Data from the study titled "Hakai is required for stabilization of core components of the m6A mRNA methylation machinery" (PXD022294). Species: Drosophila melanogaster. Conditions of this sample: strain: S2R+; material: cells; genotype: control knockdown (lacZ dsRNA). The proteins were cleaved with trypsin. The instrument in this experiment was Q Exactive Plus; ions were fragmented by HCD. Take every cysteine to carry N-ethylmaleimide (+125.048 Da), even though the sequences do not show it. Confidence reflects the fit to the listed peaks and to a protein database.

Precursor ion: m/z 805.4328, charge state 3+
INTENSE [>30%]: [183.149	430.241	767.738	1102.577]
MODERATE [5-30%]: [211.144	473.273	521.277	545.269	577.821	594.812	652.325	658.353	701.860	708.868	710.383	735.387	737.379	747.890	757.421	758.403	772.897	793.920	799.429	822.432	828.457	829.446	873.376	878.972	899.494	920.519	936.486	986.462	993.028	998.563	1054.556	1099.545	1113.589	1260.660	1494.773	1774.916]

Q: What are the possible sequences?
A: LPPKQENLPHFDVAAVLDPASR (99%)

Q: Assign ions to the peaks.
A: y4 = 430.24, y20++ = 1102.58, y21+++ = 767.74, a2 = 183.15, y9 = 899.49, b2 = 211.14, y8 = 828.46, y6 = 658.35, y11 = 1113.59, b18++ = 993.03, y7 = 757.42, b13++ = 758.40, b15++ = 829.45, b12++ = 708.87, y14++ = 747.89, y12 = 1260.66, y14 = 1494.77, y10 = 998.56, b16++ = 878.97, b8 = 920.52, b14++ = 793.92, PKQENL internal = 710.38, y20+++ = 735.39, b10++ = 577.82, y5 = 545.27, prec-H2O+++ = 799.43